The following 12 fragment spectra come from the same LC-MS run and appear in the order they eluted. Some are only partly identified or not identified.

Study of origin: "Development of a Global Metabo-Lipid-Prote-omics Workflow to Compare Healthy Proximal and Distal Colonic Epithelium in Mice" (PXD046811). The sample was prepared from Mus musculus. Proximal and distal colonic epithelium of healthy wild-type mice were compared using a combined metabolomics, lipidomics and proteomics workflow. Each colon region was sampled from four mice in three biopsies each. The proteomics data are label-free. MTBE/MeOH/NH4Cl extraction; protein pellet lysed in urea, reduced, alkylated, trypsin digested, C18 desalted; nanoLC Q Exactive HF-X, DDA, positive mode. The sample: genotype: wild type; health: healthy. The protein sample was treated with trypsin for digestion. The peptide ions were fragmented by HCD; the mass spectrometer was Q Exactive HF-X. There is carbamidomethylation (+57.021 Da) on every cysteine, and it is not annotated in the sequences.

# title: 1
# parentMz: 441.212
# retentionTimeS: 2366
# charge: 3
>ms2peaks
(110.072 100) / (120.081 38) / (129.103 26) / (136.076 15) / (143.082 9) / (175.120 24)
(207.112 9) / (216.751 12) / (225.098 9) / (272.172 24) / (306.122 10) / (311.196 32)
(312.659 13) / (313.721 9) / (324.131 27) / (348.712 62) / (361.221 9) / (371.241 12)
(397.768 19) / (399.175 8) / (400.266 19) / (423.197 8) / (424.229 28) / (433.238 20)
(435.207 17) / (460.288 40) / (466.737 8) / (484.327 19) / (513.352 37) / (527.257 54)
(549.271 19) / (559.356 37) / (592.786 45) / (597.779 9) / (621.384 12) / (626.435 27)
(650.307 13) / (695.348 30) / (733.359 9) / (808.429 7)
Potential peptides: {"HSSFGRPAFCR": 0.90}
PTMs: only the fixed ones; Formula: C57H84N20O15S; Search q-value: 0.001
What each peak is:
mz,ion
110.072,H immonium
592.786,y(10)++
120.081,F immonium
175.120,y(1)
549.271,y(9)++
435.207,parent-H2O+++
650.307,y(5)
225.098,b(2)
Probably co-isolated: RPGTDPALLKPR, charge 3, m/z 440.93; its peaks: y(2) 272.172, y(3) 400.266, y(4) 513.352, b(5) 527.257, y(5) 626.435, b(7) 695.348, b(8) 808.429

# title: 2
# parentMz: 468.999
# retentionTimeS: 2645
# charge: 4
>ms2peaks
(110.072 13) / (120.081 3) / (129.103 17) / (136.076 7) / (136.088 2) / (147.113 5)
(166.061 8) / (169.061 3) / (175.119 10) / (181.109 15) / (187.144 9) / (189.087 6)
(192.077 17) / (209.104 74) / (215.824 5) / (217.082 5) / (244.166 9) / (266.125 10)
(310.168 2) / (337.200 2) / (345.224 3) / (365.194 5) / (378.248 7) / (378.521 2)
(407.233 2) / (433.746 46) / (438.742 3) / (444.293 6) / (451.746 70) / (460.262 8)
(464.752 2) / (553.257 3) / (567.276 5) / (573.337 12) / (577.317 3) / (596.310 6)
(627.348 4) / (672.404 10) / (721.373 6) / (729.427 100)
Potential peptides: {"NAKLEAIPNSGLDHTHR": 0.60}
What each peak is:
mz,ion
110.072,H immonium
175.119,y(1)
567.276,y(10)++
627.348,b(6)
169.061,b(2)-NH3
378.521,y(10)+++

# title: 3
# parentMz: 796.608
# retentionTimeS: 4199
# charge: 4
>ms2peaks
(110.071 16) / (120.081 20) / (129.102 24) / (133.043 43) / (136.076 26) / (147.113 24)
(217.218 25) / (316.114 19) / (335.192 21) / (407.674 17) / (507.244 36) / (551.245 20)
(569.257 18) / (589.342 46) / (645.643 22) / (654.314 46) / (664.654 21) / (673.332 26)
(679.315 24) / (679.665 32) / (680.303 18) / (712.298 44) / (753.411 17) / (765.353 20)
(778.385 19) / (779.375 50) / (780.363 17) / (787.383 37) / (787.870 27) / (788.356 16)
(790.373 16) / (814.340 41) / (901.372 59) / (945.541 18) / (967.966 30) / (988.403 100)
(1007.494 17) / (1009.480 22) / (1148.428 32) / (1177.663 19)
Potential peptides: {"LPM[Oxidation]PYLKDELHHSGWNTCSSCFGDSTK": 0.90}
PTMs: oxidation on M3; Formula: C137H203N37O45S3; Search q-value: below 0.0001
What each peak is:
mz,ion
988.403,y(9)
901.372,y(8)
654.314,y(6)
133.043,C(cam) immonium
814.340,y(7)
507.244,y(5)
1148.428,y(10)
967.966,b(16)++
136.076,Y immonium
129.102,y(1)-H2O
147.113,y(1)
645.643,b(16)+++
1009.480,b(17)-H2O++
335.192,y(3)
120.081,F immonium
407.674,y(7)++
110.071,H immonium

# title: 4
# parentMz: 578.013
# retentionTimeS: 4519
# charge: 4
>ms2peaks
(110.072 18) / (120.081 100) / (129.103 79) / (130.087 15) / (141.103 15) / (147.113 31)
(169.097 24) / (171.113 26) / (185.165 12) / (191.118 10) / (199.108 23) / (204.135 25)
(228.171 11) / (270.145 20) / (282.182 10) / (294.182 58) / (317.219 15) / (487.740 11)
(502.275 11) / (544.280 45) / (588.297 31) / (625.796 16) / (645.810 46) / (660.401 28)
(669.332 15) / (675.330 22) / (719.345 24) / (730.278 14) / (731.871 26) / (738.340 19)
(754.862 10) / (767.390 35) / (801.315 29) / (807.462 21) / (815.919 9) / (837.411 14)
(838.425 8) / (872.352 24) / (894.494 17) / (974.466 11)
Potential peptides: {"SGEHDFGAAFDGDGDRNMILGK": 0.90}
PTMs: none; Formula: C97H145N29O35S; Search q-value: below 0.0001
What each peak is:
mz,ion
120.081,F immonium
129.103,y(1)-H2O
645.810,y(12)++
147.113,y(1)
588.297,y(11)++
801.315,b(8)
171.113,internal LG
204.135,y(2)
872.352,b(9)
719.345,y(13)++
110.072,H immonium
130.087,y(1)-NH3
317.219,y(3)
730.278,b(7)
502.275,y(9)++
754.862,y(14)++
Probably co-isolated: TPALVFEHVNNTDFK, charge 3, m/z 577.96; its peaks: b(2) 199.108, b(3) 270.145, y(2) 294.182, y(6) 738.340, y(7) 837.411, y(8) 974.466

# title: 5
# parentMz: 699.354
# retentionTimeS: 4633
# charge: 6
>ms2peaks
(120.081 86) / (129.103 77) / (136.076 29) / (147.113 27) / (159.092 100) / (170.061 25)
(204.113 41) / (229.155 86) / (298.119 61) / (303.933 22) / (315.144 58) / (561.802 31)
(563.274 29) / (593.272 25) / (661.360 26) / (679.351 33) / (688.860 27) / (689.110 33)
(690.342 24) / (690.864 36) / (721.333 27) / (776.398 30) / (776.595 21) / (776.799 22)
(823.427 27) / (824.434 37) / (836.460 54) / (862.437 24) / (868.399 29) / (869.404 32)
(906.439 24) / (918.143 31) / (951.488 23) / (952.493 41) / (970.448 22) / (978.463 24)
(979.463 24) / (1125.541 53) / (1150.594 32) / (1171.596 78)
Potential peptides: {"WQPTATEPVKDADPHFHHFLLSQTEKPAVCYQAITK": 0.60}
What each peak is:
mz,ion
159.092,W immonium
120.081,F immonium
129.103,y(1)-H2O
298.119,b(2)-NH3
315.144,b(2)
1150.594,y(10)
918.143,y(23)+++
136.076,Y immonium
147.113,y(1)
979.463,b(17)++
862.437,y(15)++
Probably co-isolated: NLNHSLPSDFTFQNMNSK, charge 3, m/z 698.66; its peaks: y(5) 593.272, b(6) 679.351, y(6) 721.333, y(7) 868.399, b(9) 978.463, b(10) 1125.541

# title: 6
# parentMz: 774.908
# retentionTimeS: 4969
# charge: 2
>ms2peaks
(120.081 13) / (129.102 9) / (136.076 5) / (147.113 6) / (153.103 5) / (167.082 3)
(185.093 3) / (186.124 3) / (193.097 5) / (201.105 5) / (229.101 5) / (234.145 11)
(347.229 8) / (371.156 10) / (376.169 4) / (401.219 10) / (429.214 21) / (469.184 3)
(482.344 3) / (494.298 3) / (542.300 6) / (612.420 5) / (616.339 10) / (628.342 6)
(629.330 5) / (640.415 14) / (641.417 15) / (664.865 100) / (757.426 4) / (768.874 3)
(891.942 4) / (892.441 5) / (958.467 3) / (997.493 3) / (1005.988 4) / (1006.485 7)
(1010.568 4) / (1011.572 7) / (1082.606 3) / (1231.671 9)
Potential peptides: {"GYPPEDIFNLAGKK": 0.60}
What each peak is:
mz,ion
664.865,y(12)++
120.081,F immonium
616.339,y(11)++
1231.671,y(11)
129.102,y(1)-H2O
147.113,y(1)
136.076,Y immonium
193.097,a(2)
186.124,internal GK

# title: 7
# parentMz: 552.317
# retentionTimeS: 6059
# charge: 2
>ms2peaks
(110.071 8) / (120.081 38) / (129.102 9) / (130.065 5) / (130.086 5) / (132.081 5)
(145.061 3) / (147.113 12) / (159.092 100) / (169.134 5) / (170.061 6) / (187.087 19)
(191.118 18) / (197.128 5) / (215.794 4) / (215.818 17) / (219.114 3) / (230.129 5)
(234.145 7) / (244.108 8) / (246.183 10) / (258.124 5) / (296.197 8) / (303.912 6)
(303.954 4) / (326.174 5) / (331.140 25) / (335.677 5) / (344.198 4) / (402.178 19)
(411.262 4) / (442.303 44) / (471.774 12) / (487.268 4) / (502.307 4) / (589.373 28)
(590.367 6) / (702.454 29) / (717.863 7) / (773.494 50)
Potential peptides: {"SGWALFPVVK": 0.99}
PTMs: none; Formula: C55H82N12O12; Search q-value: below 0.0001
What each peak is:
mz,ion
159.092,W immonium
773.494,y(7)
442.303,y(4)
120.081,F immonium
702.454,y(6)
589.373,y(5)
331.140,b(3)
402.178,b(4)
471.774,y(8)-NH3++
147.113,y(1)
246.183,y(2)
129.102,y(1)-H2O
244.108,internal GW
296.197,internal PVV
197.128,internal PV
258.124,internal WA
169.134,internal PV-CO
130.086,y(1)-NH3
230.129,internal WA-CO
344.198,internal FPV
145.061,b(2)

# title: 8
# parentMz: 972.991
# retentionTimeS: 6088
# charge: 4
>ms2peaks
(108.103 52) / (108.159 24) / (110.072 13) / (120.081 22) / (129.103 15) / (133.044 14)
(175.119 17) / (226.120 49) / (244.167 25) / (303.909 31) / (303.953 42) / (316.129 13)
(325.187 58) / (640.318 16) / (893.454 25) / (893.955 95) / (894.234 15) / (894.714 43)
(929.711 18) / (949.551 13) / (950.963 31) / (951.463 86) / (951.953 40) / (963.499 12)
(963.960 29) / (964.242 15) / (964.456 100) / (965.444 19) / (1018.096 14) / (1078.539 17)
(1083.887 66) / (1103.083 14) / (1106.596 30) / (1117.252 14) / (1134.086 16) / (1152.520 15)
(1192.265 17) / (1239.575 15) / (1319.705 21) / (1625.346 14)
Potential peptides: {"WEPQVPEQWAELELMVQRPGPVSAHSPCGHVLPK": 0.60}
What each peak is:
mz,ion
1083.887,y(29)+++
244.167,y(2)
1319.705,y(24)++
1134.086,y(21)++
640.318,b(5)
129.103,y(1)-H2O
133.044,C(cam) immonium
1625.346,y(29)++
110.072,H immonium
316.129,b(2)

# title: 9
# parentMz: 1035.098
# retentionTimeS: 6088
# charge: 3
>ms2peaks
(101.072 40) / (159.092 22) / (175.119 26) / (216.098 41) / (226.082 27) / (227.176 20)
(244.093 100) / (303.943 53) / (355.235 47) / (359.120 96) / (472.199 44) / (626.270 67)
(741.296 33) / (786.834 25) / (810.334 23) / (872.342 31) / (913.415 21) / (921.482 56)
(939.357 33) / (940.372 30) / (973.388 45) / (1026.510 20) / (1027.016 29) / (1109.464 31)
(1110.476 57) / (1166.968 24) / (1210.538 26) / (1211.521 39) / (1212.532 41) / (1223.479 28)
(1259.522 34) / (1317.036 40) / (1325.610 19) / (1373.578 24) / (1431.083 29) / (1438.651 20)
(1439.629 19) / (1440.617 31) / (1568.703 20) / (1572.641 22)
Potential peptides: {"NEDLWNSMMHICPTDGTQTMDGFCSR": 0.90}
PTMs: only the fixed ones; Formula: C126H191N37O45S5; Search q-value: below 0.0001
What each peak is:
mz,ion
244.093,b(2)
359.120,b(3)
626.270,y(5)
973.388,y(8)
472.199,b(4)
216.098,a(2)
101.072,Q immonium
1259.522,y(11)
741.296,y(6)
872.342,y(7)
1223.479,y(21)++
226.082,b(2)-H2O
175.119,y(1)
786.834,y(14)++
159.092,W immonium
1572.641,y(14)

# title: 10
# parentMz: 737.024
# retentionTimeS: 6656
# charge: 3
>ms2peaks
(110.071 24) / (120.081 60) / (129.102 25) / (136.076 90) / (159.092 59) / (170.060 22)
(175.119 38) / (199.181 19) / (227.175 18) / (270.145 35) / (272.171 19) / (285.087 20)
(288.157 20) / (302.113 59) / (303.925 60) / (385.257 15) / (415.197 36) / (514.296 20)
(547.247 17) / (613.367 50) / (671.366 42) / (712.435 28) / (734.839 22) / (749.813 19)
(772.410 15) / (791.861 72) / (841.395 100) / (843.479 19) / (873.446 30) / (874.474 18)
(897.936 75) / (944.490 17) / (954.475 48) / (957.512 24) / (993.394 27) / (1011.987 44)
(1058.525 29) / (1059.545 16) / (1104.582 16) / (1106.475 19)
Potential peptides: {"WDLLVNFLDCNREEMVR": 0.99}
PTMs: only the fixed ones; Formula: C96H149N27O29S2; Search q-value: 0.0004
What each peak is:
mz,ion
841.395,y(13)++
897.936,y(14)++
791.861,y(12)++
120.081,F immonium
302.113,b(2)
159.092,W immonium
954.475,y(15)++
1011.987,y(16)++
175.119,y(1)
415.197,b(3)
734.839,y(11)++
199.181,internal LL-CO
227.175,internal LL
547.247,y(8)++

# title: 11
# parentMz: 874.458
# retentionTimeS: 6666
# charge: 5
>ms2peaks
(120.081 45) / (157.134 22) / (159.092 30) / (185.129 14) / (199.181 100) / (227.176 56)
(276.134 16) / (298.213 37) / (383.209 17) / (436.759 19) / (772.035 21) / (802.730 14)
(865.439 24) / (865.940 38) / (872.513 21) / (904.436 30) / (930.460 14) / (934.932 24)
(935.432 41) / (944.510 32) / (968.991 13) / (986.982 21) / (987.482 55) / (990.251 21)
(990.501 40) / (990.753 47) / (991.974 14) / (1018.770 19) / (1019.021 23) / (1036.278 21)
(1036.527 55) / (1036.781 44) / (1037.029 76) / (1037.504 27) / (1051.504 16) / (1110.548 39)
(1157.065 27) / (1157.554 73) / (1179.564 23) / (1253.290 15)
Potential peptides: {"LIALSIDSVEDHLAWSKDINAYNGETPTEKLPFPIIDDK": 0.60}
What each peak is:
mz,ion
199.181,a(2)
227.176,b(2)
120.081,F immonium
298.213,b(3)
944.510,y(8)
159.092,W immonium
1253.290,y(33)+++

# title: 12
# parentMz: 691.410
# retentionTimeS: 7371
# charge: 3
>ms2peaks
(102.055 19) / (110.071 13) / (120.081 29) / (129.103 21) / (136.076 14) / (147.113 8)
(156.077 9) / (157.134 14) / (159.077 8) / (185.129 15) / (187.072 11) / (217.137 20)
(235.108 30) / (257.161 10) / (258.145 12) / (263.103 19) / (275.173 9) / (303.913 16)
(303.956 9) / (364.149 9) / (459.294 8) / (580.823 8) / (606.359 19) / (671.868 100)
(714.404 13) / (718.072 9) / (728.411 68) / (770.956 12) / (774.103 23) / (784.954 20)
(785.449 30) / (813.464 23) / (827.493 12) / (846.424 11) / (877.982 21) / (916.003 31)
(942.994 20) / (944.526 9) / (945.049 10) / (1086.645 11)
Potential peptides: {"LASFGGLAVGLGLGALAEVTKK": 0.60}
What each peak is:
mz,ion
120.081,F immonium
129.103,y(1)-H2O
102.055,E immonium
185.129,b(2)
157.134,a(2)
827.493,y(18)++
1086.645,y(11)
147.113,y(1)